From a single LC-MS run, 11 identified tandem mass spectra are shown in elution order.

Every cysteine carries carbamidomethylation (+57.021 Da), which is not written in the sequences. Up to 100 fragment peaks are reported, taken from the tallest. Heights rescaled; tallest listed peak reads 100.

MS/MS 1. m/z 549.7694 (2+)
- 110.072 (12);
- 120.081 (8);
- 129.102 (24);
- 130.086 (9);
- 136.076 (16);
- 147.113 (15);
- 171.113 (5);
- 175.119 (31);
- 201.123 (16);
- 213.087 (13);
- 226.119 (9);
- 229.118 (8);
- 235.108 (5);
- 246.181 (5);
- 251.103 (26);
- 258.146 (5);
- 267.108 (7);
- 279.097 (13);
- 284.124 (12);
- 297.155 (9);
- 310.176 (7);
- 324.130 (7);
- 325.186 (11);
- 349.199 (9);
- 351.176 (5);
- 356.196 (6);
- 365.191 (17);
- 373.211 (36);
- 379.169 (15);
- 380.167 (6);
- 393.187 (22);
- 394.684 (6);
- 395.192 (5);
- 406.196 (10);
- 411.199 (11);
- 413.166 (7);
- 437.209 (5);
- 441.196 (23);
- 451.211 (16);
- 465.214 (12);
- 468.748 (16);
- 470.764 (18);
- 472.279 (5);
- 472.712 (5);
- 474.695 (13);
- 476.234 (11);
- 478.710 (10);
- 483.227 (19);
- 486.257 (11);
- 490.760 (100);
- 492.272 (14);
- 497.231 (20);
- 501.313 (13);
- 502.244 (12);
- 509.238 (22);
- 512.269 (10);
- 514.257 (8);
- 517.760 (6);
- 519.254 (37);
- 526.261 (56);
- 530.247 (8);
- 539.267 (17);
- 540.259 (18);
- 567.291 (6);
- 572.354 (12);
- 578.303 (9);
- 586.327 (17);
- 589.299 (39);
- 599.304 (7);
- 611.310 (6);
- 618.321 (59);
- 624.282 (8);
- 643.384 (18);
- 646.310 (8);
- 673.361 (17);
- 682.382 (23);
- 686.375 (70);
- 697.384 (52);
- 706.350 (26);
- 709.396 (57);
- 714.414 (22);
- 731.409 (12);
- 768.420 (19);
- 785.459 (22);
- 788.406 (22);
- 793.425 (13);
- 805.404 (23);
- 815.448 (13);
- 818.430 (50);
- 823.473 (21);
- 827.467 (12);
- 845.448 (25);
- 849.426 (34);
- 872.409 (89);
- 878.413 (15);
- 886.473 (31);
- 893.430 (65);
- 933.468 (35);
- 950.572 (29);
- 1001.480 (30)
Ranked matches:
* PDAEPIDDVK, probability 0.90
Modified residues: none
Monoisotopic mass: 1097.5241 Da
Neutral mass: 1097.524 Da
Ion assignments: 129.102 (y1-18), 130.086 (y1-17), 147.113 (y1), 213.087 (b2), 246.181 (y2), 284.124 (b3), 413.166 (b4), 476.234 (y4), 686.375 (y6), 1001.480 (y9)

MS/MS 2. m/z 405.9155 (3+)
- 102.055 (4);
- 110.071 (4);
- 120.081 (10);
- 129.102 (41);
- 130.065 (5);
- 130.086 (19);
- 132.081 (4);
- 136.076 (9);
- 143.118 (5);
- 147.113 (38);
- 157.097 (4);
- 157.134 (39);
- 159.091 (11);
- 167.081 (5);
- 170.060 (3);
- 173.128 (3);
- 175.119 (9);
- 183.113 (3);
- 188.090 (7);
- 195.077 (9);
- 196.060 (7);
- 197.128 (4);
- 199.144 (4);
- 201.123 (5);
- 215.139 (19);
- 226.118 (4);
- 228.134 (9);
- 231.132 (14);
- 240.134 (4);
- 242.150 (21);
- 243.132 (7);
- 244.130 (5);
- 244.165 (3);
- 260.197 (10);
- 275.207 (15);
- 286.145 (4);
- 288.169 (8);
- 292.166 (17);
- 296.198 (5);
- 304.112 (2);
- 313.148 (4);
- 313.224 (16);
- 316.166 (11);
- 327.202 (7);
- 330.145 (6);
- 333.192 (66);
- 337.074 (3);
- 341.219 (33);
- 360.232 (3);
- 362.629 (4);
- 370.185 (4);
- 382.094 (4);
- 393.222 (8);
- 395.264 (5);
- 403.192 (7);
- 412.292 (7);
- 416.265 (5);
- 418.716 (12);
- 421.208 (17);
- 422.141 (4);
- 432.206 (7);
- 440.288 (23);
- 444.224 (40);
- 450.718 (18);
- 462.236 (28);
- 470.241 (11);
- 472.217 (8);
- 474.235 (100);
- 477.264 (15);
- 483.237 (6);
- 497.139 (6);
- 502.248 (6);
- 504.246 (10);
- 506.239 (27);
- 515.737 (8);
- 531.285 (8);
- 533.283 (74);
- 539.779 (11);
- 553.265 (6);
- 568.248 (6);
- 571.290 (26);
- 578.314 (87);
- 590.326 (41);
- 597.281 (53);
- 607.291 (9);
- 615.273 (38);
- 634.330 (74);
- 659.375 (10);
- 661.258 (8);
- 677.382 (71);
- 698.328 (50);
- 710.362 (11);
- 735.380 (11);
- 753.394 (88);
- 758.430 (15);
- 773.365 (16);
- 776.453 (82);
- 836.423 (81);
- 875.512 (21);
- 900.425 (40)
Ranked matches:
* VGALVVVTSDKK, probability 0.99
Modified residues: none
Monoisotopic mass: 1214.7234 Da
Neutral mass: 1214.725 Da
Ion assignments: 129.102 (a2), 130.086 (y1-17), 147.113 (y1), 157.097 (b2), 228.134 (b3), 242.150 (internal GAL), 275.207 (y2), 304.112 (internal TSD), 313.224 (a4), 341.219 (b4), 412.292 (a5), 432.206 (internal TSDK), 440.288 (b5), 477.264 (y4), 578.314 (y5), 659.375 (y6-18), 677.382 (y6), 776.453 (y7), 875.512 (y8)

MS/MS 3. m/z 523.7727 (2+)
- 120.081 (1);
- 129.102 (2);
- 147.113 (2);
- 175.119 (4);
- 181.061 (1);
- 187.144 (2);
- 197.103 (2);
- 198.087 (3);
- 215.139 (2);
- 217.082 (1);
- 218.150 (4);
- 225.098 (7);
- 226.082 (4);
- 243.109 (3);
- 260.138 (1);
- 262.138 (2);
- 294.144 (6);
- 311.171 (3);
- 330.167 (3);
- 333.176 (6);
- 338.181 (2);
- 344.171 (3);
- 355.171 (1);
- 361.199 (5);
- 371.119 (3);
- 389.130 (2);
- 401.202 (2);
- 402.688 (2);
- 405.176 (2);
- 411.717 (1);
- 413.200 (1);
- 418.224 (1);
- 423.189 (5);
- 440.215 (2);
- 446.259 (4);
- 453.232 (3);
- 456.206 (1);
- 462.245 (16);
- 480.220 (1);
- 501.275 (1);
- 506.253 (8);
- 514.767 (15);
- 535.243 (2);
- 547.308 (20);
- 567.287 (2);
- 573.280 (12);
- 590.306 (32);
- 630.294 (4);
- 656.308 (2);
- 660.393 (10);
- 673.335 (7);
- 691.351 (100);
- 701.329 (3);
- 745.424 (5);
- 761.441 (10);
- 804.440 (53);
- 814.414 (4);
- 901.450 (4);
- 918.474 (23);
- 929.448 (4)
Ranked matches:
* QNITQTWR, probability 0.99
Modified residues: none
Monoisotopic mass: 1045.5305 Da
Neutral mass: 1045.531 Da
Ion assignments: 175.119 (y1), 187.144 (internal IT-28), 215.139 (internal IT), 225.098 (b2-18), 226.082 (b2-17), 243.109 (b2), 338.181 (b3-18), 344.171 (y2-17), 361.199 (y2), 440.215 (b4-17), 462.245 (y3), 514.767 (precursor-18^2), 567.287 (b5-18), 573.280 (y4-17), 590.306 (y4), 673.335 (y5-18), 691.351 (y5), 804.440 (y6), 901.450 (y7-17), 918.474 (y7)

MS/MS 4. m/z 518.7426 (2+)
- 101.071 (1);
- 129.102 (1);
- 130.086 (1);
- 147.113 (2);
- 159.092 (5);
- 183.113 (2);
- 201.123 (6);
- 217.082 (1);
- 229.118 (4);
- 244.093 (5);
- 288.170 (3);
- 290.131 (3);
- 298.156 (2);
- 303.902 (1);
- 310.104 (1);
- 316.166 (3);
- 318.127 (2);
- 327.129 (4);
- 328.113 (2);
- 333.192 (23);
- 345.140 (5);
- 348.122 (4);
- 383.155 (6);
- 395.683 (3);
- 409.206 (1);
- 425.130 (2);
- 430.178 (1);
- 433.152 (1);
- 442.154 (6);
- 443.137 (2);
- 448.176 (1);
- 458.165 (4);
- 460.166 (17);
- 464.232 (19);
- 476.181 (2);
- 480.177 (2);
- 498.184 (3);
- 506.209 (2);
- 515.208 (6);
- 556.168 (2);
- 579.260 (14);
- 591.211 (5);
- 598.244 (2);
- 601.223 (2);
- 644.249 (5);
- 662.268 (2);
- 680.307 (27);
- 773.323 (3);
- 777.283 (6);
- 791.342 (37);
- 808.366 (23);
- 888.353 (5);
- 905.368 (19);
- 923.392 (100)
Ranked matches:
* IDQTDMWK, probability 0.99
Modified residues: none
Monoisotopic mass: 1035.4695 Da
Neutral mass: 1035.471 Da
Ion assignments: 101.071 (Imm-Q), 129.102 (y1-18), 130.086 (y1-17), 147.113 (y1), 159.092 (Imm-W), 201.123 (a2), 217.082 (internal TD), 229.118 (b2), 244.093 (internal DQ), 290.131 (y4^2), 316.166 (y2-17), 318.127 (internal MW), 327.129 (internal DQT-18), 333.192 (y2), 345.140 (internal DQT), 348.122 (internal TDM), 395.683 (y6-18^2), 433.152 (internal DMW), 460.166 (internal DQTD), 464.232 (y3), 476.181 (internal QTDM), 579.260 (y4), 680.307 (y5), 791.342 (y6-17), 808.366 (y6), 923.392 (y7)

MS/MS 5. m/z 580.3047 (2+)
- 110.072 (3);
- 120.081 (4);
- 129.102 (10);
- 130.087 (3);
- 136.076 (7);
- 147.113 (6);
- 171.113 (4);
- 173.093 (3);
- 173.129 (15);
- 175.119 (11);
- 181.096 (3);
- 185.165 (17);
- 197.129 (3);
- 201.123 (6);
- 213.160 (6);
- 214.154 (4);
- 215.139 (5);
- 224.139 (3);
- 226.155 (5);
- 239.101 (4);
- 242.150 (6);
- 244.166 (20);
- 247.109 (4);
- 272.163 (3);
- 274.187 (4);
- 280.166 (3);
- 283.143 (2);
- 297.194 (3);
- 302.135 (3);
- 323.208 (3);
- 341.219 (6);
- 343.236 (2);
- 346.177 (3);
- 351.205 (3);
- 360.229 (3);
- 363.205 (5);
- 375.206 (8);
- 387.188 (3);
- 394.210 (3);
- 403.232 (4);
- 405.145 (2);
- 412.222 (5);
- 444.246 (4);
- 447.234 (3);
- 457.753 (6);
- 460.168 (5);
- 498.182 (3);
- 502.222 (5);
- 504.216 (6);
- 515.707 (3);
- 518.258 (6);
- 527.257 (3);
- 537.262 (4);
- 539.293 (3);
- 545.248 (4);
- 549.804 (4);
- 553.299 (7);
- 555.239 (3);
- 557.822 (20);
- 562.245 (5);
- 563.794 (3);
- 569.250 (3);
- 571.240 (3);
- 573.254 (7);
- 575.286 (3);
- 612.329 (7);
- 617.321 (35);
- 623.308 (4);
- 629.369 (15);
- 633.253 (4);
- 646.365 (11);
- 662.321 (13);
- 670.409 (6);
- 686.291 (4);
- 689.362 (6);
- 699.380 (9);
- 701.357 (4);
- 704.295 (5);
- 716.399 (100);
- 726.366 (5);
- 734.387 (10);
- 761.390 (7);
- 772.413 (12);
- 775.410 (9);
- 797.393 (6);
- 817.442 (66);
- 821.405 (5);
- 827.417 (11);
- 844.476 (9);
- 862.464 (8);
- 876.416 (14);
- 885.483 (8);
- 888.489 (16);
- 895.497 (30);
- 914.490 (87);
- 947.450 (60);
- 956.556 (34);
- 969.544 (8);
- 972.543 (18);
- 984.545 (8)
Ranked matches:
* VIADDTGIMPK, probability 0.99
Modified residues: none
Monoisotopic mass: 1158.5955 Da
Neutral mass: 1158.595 Da
Ion assignments: 129.102 (y1-18), 130.087 (y1-17), 147.113 (y1), 185.165 (a2), 213.160 (b2), 226.155 (y2-18), 244.166 (y2), 375.206 (y3), 646.365 (y6), 761.390 (y7), 876.416 (y8), 947.450 (y9)

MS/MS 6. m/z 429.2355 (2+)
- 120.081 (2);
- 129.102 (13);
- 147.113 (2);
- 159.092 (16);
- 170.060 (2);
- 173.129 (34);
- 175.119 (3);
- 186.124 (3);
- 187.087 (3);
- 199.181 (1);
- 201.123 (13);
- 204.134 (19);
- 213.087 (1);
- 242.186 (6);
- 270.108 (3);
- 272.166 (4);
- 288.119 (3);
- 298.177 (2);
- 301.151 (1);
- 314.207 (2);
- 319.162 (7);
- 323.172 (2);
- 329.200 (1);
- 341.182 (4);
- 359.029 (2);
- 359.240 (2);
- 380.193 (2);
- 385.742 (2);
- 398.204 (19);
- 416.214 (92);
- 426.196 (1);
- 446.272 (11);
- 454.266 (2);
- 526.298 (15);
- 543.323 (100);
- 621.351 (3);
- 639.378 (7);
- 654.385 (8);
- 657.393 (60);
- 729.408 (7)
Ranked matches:
* GAWPSLAR, probability 0.99
Modified residues: none
Monoisotopic mass: 856.4555 Da
Neutral mass: 856.456 Da
Ion assignments: 159.092 (Imm-W), 175.119 (y1), 272.166 (y5^2), 298.177 (internal PSL), 359.240 (y3), 446.272 (y4), 526.298 (y5-17), 543.323 (y5), 729.408 (y6)

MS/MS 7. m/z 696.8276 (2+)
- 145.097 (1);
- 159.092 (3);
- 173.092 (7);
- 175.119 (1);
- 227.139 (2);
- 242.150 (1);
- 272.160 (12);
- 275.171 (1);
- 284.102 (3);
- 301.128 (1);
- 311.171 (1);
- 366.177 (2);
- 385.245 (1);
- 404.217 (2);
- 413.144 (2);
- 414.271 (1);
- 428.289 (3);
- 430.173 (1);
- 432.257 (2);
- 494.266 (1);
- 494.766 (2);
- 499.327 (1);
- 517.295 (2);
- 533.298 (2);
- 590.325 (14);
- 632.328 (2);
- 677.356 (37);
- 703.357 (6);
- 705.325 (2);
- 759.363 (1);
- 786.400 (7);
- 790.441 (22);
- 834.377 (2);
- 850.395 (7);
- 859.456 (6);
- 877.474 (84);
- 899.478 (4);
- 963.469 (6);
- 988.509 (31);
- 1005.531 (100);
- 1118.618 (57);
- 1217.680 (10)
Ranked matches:
* WNEIM[+15.9949]ADIEAGK, probability 0.90
Modified residues: oxidation on M5
Monoisotopic mass: 1391.6391 Da
Neutral mass: 1391.641 Da
Ion assignments: 159.092 (Imm-W), 275.171 (y3), 284.102 (b2-17), 301.128 (b2), 404.217 (y4), 413.144 (b3-17), 430.173 (b3), 517.295 (y5), 632.328 (y6), 703.357 (y7), 786.400 (y8-64), 850.395 (y8), 899.478 (y9-64), 963.469 (y9)
Another precursor seems to contribute: TAVIQSLSGTGSLR/2 at m/z 695.39, with 173.092 (b2), 175.119 (y1), 272.160 (b3), 385.245 (b4), 432.257 (y4), 590.325 (y6), 677.356 (y7), 790.441 (y8), 877.474 (y9), 1005.531 (y10), 1118.618 (y11), 1217.680 (y12)

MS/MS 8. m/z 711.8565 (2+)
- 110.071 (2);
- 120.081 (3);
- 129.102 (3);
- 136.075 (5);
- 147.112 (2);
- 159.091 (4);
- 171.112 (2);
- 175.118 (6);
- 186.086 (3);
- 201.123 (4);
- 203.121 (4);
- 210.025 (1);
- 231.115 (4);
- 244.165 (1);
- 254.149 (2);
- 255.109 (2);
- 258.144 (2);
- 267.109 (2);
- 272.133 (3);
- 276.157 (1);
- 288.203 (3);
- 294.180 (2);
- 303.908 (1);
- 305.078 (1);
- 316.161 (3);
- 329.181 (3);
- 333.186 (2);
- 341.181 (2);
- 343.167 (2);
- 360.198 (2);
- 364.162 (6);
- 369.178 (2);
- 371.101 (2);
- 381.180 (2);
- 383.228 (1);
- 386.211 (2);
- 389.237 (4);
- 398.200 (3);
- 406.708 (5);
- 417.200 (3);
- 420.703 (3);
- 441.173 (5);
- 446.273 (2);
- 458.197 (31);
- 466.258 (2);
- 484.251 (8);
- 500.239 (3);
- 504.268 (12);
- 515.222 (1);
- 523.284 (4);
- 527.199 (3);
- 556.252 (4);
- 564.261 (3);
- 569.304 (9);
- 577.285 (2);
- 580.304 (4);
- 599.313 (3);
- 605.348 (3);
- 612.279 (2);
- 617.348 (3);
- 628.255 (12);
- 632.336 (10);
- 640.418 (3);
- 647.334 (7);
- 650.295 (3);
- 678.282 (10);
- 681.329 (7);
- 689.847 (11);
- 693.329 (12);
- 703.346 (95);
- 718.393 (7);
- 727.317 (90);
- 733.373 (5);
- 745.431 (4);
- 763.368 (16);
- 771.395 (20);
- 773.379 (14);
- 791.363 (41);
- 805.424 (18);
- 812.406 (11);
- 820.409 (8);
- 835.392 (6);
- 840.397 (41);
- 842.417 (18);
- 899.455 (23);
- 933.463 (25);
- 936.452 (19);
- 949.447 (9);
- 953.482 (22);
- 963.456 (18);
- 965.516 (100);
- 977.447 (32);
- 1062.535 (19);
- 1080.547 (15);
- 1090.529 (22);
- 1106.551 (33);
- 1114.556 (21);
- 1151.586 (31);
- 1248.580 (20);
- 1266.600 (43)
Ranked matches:
* RDADGYIWITGR, probability 0.99
Modified residues: none
Monoisotopic mass: 1421.7052 Da
Neutral mass: 1421.698 Da
Ion assignments: 136.075 (Imm-Y), 159.091 (Imm-W), 175.118 (y1), 255.109 (b2-17), 272.133 (b2), 316.161 (y3-17), 333.186 (y3), 343.167 (b3), 441.173 (b4-17), 446.273 (y4), 458.197 (b4), 515.222 (b5), 678.282 (b6), 703.346 (precursor-17^2), 745.431 (y6), 763.368 (a7), 791.363 (b7), 949.447 (a8), 965.516 (y8), 977.447 (b8), 1062.535 (y9-18), 1080.547 (y9), 1090.529 (b9), 1151.586 (y10), 1248.580 (b11), 1266.600 (y11)

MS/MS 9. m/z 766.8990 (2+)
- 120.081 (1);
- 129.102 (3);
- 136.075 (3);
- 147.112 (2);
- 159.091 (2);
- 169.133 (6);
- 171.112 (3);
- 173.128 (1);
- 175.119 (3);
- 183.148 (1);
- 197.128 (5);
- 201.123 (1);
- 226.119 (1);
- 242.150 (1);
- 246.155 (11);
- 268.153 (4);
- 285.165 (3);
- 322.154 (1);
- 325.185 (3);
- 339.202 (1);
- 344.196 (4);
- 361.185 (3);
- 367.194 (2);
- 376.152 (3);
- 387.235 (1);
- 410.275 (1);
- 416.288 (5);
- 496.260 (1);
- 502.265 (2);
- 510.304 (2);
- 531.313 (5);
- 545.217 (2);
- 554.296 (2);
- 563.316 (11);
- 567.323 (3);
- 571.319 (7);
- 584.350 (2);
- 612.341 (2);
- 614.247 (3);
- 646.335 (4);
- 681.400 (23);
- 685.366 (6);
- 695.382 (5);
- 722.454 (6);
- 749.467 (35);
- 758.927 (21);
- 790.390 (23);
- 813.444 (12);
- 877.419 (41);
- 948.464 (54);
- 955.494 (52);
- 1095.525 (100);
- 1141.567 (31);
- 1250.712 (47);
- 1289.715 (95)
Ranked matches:
* IGAPVFASGSDDGLVK, probability 0.99
Modified residues: none
Monoisotopic mass: 1531.7882 Da
Neutral mass: 1531.783 Da
Ion assignments: 120.081 (Imm-F), 129.102 (y1-18), 147.112 (y1), 171.112 (b2), 226.119 (internal GAP), 242.150 (b3), 325.185 (internal GAPV), 339.202 (b4), 344.196 (internal PVF), 416.288 (y4), 502.265 (internal PVFAS), 531.313 (y5), 567.323 (b6-18), 646.335 (y6), 790.390 (y8), 877.419 (y9), 948.464 (y10), 1095.525 (y11)

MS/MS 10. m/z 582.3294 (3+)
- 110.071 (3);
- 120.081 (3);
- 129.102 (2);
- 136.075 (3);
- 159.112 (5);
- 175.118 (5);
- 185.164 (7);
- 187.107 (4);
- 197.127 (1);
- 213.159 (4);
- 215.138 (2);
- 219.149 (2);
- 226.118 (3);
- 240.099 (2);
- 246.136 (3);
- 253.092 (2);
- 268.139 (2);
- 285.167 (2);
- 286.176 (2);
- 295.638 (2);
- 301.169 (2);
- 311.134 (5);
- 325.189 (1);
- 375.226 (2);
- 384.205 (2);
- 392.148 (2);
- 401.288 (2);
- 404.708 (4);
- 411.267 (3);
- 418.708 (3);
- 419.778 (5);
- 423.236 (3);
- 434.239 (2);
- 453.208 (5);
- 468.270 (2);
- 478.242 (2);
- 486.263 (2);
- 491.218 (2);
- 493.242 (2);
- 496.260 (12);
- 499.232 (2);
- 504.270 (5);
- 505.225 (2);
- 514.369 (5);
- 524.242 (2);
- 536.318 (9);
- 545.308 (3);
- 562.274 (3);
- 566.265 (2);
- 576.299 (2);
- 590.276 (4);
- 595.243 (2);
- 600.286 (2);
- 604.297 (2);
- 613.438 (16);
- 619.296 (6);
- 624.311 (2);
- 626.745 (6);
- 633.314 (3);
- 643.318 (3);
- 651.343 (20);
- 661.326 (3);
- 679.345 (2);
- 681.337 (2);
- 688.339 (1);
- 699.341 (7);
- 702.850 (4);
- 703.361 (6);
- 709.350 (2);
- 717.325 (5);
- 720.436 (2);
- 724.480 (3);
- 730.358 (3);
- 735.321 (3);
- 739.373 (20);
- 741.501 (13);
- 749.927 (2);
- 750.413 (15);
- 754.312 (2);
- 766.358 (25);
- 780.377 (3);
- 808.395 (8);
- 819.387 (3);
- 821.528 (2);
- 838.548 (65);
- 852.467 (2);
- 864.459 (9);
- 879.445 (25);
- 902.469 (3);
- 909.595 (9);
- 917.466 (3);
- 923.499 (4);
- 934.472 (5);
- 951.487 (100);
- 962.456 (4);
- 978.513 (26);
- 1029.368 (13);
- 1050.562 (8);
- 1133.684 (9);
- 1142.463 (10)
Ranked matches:
* VFHDISHAPQVLLLR, probability 0.90
Modified residues: none
Monoisotopic mass: 1743.9784 Da
Neutral mass: 1743.966 Da
Ion assignments: 110.071 (Imm-H), 120.081 (Imm-F), 175.118 (y1), 219.149 (a2), 325.189 (internal PQV), 384.205 (b3), 401.288 (y3), 411.267 (y7-17^2), 418.708 (b7^2), 419.778 (y7^2), 453.208 (internal HDIS), 499.232 (b4), 514.369 (y4), 613.438 (y5), 681.337 (b6-18), 699.341 (b6), 724.480 (y6-17), 741.501 (y6), 749.927 (y13^2), 821.528 (y7-17), 838.548 (y7), 909.595 (y8), 1133.684 (y10)

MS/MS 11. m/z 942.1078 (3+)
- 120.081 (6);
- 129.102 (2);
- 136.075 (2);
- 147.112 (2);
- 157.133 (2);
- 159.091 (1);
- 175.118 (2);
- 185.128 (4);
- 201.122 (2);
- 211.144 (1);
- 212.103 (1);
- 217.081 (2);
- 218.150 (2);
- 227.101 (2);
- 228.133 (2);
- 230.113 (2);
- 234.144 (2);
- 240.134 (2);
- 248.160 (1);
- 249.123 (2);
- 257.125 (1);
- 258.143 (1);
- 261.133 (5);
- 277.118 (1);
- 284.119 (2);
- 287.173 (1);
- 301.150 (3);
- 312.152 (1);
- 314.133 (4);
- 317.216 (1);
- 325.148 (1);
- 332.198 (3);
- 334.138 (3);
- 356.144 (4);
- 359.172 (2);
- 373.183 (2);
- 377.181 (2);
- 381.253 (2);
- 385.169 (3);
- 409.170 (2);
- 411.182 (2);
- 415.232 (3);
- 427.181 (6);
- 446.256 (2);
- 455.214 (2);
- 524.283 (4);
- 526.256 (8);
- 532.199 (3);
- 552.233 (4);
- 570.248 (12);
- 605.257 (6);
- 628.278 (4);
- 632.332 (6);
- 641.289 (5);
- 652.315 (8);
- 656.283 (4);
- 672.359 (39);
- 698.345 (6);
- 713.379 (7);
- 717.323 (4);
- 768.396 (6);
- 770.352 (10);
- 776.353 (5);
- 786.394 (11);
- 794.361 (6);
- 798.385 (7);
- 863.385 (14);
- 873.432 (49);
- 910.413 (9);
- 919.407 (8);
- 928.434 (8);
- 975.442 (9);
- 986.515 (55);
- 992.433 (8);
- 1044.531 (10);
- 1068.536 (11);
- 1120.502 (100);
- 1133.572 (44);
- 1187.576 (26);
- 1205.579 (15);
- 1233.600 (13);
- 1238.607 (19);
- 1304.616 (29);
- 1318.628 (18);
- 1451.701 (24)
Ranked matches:
* SEFEGMLEQAPSEANAFLSNPEEVAK, probability 0.90
Modified residues: none
Monoisotopic mass: 2823.2909 Da
Neutral mass: 2823.302 Da
Ion assignments: 120.081 (Imm-F), 129.102 (y1-18), 147.112 (y1), 201.122 (y2-17), 217.081 (b2), 218.150 (y2), 257.125 (internal ANA), 314.133 (internal PSE), 317.216 (y3), 332.198 (internal AFL), 334.138 (internal FEG), 356.144 (internal PEE), 385.169 (internal APSE), 446.256 (y4), 455.214 (internal PEEV), 532.199 (b5-18), 570.248 (internal PSEANA), 672.359 (y6), 768.396 (y7-18), 786.394 (y7), 873.432 (y8), 986.515 (y9), 1133.572 (y10), 1187.576 (y11-17), 1304.616 (y24^2)

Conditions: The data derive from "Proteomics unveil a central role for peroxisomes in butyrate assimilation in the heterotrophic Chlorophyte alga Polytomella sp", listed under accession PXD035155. The sample material stems from Polytomella sp. SAG 198.80. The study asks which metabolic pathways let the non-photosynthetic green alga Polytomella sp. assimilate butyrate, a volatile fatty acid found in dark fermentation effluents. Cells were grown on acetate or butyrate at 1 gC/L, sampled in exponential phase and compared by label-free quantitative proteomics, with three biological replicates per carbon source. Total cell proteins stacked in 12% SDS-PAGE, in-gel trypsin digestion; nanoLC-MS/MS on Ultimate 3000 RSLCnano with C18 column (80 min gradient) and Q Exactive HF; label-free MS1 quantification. Conditions of this sample: strain: SAG 198.80; material: cells; medium: HBP medium with butyrate (1 gC/L); time: exponential growth phase. Digested with trypsin. The instrument was Q Exactive HF.